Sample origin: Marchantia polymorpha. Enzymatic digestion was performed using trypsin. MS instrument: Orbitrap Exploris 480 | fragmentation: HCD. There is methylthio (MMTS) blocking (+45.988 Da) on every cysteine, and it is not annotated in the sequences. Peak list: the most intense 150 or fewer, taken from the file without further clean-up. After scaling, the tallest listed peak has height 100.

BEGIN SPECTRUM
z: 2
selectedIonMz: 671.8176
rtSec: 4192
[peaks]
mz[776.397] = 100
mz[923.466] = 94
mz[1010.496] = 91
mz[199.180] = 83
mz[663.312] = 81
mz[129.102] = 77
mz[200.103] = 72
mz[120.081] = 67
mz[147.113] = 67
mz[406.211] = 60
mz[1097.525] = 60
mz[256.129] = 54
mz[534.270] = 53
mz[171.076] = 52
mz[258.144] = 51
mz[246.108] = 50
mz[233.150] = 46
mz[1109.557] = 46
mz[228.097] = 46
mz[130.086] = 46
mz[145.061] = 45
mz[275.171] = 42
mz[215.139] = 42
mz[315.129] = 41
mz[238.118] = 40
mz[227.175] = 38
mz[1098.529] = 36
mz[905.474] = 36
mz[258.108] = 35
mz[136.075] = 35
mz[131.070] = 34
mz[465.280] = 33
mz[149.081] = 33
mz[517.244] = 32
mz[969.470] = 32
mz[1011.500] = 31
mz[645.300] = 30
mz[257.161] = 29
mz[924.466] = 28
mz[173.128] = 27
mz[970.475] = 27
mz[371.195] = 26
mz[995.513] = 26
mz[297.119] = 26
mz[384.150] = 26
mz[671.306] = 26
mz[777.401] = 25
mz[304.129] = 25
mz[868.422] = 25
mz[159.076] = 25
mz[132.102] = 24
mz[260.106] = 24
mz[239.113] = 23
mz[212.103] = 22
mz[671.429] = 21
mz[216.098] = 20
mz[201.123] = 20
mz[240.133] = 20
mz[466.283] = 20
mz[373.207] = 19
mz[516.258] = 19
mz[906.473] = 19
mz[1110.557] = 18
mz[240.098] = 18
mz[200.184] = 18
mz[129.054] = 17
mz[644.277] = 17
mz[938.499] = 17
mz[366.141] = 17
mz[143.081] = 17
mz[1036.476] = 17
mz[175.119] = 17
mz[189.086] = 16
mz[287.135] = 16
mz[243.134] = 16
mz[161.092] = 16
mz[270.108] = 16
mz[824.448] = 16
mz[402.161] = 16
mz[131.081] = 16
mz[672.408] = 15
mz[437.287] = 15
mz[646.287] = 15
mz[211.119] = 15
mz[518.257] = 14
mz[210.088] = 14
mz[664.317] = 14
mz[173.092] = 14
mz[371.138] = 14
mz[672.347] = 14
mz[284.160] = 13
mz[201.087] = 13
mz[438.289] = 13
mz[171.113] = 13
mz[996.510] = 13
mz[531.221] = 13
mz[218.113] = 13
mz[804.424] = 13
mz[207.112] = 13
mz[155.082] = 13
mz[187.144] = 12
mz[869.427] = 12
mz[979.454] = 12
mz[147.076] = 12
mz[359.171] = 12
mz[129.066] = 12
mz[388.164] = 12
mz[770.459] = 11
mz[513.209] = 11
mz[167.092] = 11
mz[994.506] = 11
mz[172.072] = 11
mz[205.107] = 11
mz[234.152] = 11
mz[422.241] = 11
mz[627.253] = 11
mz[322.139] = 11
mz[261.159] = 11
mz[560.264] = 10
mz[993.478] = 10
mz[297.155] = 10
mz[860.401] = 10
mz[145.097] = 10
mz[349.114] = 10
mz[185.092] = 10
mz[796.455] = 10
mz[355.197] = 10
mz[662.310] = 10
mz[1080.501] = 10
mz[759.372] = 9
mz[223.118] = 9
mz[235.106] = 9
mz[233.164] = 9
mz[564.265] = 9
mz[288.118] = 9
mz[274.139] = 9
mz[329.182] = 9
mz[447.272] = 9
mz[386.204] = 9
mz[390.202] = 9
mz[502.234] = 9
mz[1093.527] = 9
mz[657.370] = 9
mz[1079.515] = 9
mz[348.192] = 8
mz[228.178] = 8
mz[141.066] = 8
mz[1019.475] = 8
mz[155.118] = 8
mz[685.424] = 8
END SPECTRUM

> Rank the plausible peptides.
SGTSSFLEQMQK
Confidence: 0.99

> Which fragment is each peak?
147.113 (y1), 275.171 (y2), 406.211 (y3), 534.270 (y4), 663.312 (y5), 776.397 (y6), 923.466 (y7), 1010.496 (y8), 1097.525 (y9), 145.061 (b2), 246.108 (b3), 129.102 (y1-H2O), 130.086 (y1-NH3), 257.161 (y2-H2O), 258.144 (y2-NH3), 516.258 (y4-H2O), 517.244 (y4-NH3), 645.300 (y5-H2O), 646.287 (y5-NH3), 759.372 (y6-NH3), 993.478 (y8-NH3), 1079.515 (y9-H2O), 1080.501 (y9-NH3), 228.097 (b3-H2O), 315.129 (b4-H2O), 402.161 (b5-H2O), 662.310 (b7-H2O), 218.113 (a3), 304.129 (SSF-H2O internal), 322.139 (SSF internal), 348.192 (SFL internal), 371.195 (LEQ internal), 388.164 (QMQ internal), 390.202 (FLE internal), 502.234 (LEQM internal), 518.257 (FLEQ internal), 120.081 (imm F), 664.317 (y5 isotope), 777.401 (y6 isotope), 924.466 (y7 isotope), 1011.500 (y8 isotope), 1098.529 (y9 isotope)

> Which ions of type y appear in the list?
y1, y2, y3, y4, y5, y6, y7, y8 and y9.

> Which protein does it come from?
Endoplasmin homolog (AXG93_4324s1130, A0A176VZX9), residues 178 to 189.